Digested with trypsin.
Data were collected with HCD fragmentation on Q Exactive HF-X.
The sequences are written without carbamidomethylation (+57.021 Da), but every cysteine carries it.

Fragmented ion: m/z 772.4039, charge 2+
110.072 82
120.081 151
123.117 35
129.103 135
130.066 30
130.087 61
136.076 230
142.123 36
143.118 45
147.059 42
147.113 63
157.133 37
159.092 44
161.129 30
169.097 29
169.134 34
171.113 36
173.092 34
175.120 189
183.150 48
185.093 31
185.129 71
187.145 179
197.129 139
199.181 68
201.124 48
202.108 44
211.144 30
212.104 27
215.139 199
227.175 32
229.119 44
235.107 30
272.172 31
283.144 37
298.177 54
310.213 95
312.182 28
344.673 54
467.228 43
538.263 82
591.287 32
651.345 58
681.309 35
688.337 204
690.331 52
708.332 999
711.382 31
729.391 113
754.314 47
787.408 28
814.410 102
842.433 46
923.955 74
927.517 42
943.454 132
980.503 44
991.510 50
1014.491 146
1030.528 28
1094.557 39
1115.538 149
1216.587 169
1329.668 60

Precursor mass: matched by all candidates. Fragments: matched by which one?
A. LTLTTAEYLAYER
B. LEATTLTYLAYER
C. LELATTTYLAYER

Answer: A

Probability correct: 99%
Annotated peaks:
y1	175.12
y3	467.23
y4	538.26
y5	651.35
y6	814.41
y7	943.45
y8	1014.49
y9	1115.54
y10	1216.59
y11	1329.67
b2	215.14
b2-H2O	197.13
b3-H2O	310.21
a2	187.15
Y immonium	136.08